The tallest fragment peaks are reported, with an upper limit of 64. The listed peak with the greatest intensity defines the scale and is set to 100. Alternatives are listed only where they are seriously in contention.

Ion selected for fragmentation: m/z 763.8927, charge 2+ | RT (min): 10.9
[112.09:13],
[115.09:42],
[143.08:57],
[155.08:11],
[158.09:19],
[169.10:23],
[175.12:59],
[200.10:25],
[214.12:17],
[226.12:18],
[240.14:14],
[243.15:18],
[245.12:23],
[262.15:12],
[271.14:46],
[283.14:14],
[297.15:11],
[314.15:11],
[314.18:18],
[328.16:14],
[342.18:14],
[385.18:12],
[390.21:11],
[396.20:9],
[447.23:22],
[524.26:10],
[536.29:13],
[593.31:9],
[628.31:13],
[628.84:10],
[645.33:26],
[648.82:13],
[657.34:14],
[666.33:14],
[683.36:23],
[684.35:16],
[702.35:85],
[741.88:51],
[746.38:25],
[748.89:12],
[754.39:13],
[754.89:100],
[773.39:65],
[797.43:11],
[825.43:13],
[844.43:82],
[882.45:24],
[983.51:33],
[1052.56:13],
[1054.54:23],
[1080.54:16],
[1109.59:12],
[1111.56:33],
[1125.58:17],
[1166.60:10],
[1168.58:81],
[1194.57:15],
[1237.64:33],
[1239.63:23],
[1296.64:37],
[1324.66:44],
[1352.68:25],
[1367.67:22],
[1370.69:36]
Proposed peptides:
1. AAAGAGGARAAGPTGGASR | near certain
PTMs: none | Elemental formula: C60H103N25O22 | Calculated mass: 1525.7710 Da | Precursor mass error: -0.1 ppm | Explained intensity: 77% | Backbone bonds with an ion: 13 of 18 | Precursor neutral mass: 1525.771 Da
Matched peaks: 112.09 R-17 immonium; 115.09 a2; 143.08 b2; 155.08 internal GP; 158.09 y1-17; 175.12 y1; 200.10 internal AAG; 214.12 b3; 226.12 internal AGP; 243.15 a4; 245.12 y2-17; 262.15 y2; 271.14 b4; 297.15 internal AAGP; 314.18 a5; 342.18 b5; 390.21 y4; 447.23 y5; 536.29 y12(2+); 593.31 y14(2+); 628.31 y7-17; 645.33 y7; 648.82 y16-17(2+); 657.34 y16(2+); 666.33 b9-17; 683.36 b9; 702.35 y8; 754.39 b10; 754.89 parent-18(2+); 773.39 y9; 797.43 a11; 825.43 b11; 844.43 y10; 882.45 b12; 983.51 y11-17; 1052.56 a14; 1054.54 y12-17; 1080.54 b14; 1111.56 y13-17; 1168.58 y14-17; 1239.63 y15-17; 1296.64 y16-17; 1352.68 b18; 1367.67 y17-17

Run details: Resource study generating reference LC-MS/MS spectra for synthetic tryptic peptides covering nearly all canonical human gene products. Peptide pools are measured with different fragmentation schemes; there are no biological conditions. Recorded for this sample: run type: standard. Fragmentation type: HCD. Source: synthetic peptides.